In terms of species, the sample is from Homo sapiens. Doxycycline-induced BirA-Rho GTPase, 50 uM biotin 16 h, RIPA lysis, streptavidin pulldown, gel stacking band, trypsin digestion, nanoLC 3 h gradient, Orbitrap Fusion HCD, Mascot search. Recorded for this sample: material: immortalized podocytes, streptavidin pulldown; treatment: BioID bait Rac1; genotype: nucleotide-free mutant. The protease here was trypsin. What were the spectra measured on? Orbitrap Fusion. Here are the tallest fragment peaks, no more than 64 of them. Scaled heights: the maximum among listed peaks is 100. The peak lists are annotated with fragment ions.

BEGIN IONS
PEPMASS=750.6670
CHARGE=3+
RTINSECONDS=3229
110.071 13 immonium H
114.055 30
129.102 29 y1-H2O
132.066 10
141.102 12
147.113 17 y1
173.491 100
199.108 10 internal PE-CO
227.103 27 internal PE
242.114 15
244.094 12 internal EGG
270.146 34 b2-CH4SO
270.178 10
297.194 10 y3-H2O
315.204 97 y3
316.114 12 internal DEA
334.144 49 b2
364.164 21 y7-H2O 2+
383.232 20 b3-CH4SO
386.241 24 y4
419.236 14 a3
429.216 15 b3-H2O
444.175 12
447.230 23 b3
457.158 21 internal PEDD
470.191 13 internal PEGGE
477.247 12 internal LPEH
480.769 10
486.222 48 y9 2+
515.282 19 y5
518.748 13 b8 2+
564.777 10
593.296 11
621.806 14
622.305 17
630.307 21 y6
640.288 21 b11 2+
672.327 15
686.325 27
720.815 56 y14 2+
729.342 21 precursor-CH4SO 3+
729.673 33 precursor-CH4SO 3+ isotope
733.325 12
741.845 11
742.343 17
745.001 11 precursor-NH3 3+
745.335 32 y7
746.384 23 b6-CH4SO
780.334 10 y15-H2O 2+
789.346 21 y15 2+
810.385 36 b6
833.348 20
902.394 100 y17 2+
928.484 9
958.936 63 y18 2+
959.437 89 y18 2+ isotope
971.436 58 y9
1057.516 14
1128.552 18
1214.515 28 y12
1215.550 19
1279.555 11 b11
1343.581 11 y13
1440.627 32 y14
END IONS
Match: M[Oxidation]K[Carboxymethyl]LPEHPEGGEPEDDEAPAK
Confidence: 75%
Close rivals: anything else, probability 25%
Measured neutral mass: 2248.979 Da